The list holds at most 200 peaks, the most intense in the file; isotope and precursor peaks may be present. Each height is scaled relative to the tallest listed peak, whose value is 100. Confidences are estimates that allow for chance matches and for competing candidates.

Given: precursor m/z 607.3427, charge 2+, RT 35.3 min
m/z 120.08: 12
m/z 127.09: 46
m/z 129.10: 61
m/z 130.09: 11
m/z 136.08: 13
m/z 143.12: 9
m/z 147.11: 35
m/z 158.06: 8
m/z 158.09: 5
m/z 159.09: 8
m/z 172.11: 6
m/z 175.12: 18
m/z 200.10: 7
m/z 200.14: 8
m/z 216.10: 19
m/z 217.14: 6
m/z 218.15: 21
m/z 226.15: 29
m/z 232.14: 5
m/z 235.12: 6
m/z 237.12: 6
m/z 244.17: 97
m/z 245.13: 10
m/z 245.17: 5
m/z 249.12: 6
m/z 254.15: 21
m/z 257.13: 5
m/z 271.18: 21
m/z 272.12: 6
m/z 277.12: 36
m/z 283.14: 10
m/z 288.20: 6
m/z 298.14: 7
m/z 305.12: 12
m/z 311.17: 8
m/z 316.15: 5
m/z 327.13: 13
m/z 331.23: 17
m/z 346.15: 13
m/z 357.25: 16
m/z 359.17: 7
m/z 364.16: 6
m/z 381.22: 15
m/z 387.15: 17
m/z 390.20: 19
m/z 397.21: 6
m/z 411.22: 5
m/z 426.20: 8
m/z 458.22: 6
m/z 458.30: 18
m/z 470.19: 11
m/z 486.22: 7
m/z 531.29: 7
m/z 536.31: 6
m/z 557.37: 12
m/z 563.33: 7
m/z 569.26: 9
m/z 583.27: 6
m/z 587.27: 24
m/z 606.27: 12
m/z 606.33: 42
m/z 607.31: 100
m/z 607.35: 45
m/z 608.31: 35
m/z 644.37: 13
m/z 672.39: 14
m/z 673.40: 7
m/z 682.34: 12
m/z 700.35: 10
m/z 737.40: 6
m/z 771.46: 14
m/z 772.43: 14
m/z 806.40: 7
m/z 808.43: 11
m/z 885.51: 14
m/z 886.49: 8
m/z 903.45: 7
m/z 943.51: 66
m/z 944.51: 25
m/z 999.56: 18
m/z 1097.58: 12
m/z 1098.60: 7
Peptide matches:
  [Carbamyl]-VKGDVDVTLPK (prob. 99%)
Formula: C53H92N14O18; Monoisotopic mass: 1212.6714 Da; Mass error: -0.5 ppm; Intensity explained: 38%; Bonds covered: 10 of 10; Source protein: Neuroblast differentiation-associated protein AHNAK (AHNAK, Q09666); Measured neutral mass: 1212.671 Da; Order not fixed by the main ion series: none
Ion assignments:
129.10 → y1-H2O
130.09 → y1-NH3
147.11 → y1
226.15 → y2-H2O
244.17 → y2
245.17 → y2 M+1
254.15 → b2-NH3
271.18 → b2
272.12 → internal-GDV
298.14 → internal-DVT-H2O
311.17 → b3-NH3
316.15 → internal-DVT
357.25 → y3
387.15 → internal-GDVD
426.20 → b4-NH3
458.30 → y4
536.31 → y10++
557.37 → y5
672.39 → y6
673.40 → y6 M+1
771.46 → y7
886.49 → y8
943.51 → y9
944.51 → y9 M+1

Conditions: Sample organism: Homo sapiens. Sample conditions: clinical group: histologically normal; time: adult; material: monocytes; extract: basic reversed-phase peptide fractionation; method: basic reversed-phase fractionation, LTQ Orbitrap Elite; fraction: 18. Digestion enzyme: trypsin. Precursors were fragmented using HCD.